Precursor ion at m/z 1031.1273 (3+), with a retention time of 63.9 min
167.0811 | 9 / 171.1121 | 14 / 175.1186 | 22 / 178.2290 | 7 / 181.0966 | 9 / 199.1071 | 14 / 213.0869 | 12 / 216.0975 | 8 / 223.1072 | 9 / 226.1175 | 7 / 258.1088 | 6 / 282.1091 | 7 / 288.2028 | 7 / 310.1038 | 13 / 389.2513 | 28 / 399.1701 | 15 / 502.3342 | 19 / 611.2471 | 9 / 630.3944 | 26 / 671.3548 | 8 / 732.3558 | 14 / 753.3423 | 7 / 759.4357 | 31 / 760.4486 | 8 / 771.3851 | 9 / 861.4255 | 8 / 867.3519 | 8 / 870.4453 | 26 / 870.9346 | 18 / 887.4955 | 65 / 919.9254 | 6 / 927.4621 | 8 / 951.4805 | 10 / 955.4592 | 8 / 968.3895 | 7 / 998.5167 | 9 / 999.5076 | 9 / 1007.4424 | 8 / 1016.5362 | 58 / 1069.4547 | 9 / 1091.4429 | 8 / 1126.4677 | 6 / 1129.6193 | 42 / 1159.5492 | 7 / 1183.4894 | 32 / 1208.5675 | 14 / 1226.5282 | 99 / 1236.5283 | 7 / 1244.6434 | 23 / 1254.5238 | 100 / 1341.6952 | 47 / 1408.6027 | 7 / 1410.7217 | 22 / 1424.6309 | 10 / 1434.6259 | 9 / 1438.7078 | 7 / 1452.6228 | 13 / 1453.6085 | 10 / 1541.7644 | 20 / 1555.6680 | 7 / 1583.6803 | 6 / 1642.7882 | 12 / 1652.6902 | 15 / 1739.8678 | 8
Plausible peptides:
1) YSEDSRETTGGAPTMS(+79.97)PDLEQEQLTIR (99%)
Modifications: phosphorylation on S16
Chemical formula: C124H200N35O53PS
Calculated monoisotopic mass: 3090.3489 Da
Share of listed intensity explained: 79%
Bond coverage: 19 of 26
Measured neutral mass: 3090.360 Da
Interpreted peaks:
167.0811 | 9 = n/a / 171.1121 | 14 = internal PT-28 / 175.1186 | 22 = y1 / 178.2290 | 7 = n/a / 181.0966 | 9 = internal PT-18 / 199.1071 | 14 = internal PT / 213.0869 | 12 = internal PD / 216.0975 | 8 = internal TGG / 223.1072 | 9 = a2 / 226.1175 | 7 = internal GAP / 258.1088 | 6 = internal EQ / 282.1091 | 7 = n/a / 288.2028 | 7 = y2 / 310.1038 | 13 = n/a / 389.2513 | 28 = y3 / 399.1701 | 15 = n/a / 502.3342 | 19 = y4 / 611.2471 | 9 = n/a / 630.3944 | 26 = y5 / 671.3548 | 8 = y11(2+) / 732.3558 | 14 = n/a / 753.3423 | 7 = n/a / 759.4357 | 31 = y6 / 760.4486 | 8 = n/a / 771.3851 | 9 = y13-98(2+) / 861.4255 | 8 = n/a / 867.3519 | 8 = b7 / 870.4453 | 26 = y15-98(2+) / 870.9346 | 18 = n/a / 887.4955 | 65 = y7 / 919.9254 | 6 = n/a / 927.4621 | 8 = n/a / 951.4805 | 10 = n/a / 955.4592 | 8 = n/a / 968.3895 | 7 = b8 / 998.5167 | 9 = y8-18 / 999.5076 | 9 = y8-17 / 1007.4424 | 8 = n/a / 1016.5362 | 58 = y8 / 1069.4547 | 9 = b9 / 1091.4429 | 8 = n/a / 1126.4677 | 6 = b10 / 1129.6193 | 42 = y9 / 1159.5492 | 7 = n/a / 1183.4894 | 32 = b11 / 1208.5675 | 14 = n/a / 1226.5282 | 99 = a12 / 1236.5283 | 7 = n/a / 1244.6434 | 23 = y10 / 1254.5238 | 100 = b12 / 1341.6952 | 47 = y11 / 1408.6027 | 7 = n/a / 1410.7217 | 22 = y12-98 / 1424.6309 | 10 = a14 / 1434.6259 | 9 = b14-18 / 1438.7078 | 7 = n/a / 1452.6228 | 13 = b14 / 1453.6085 | 10 = n/a / 1541.7644 | 20 = y13-98 / 1555.6680 | 7 = a15 / 1583.6803 | 6 = b15 / 1642.7882 | 12 = n/a / 1652.6902 | 15 = b16-98 / 1739.8678 | 8 = y15-98

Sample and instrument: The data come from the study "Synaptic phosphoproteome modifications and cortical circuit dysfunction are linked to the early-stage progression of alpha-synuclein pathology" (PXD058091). The sample derives from Mus musculus. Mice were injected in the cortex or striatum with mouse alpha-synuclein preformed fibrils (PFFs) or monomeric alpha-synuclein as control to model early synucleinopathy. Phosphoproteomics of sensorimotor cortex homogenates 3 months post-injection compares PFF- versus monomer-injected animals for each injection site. Sample details: strain: C57; material: sensorimotor cortex homogenate; treatment: monomeric alpha-synuclein (control); time: 3 months post-injection; extract: phosphopeptide enrichment (PolyMAC). Enzymatic digestion was performed using trypsin. The spectra come from Orbitrap Fusion Lumos, and fragmentation was by HCD.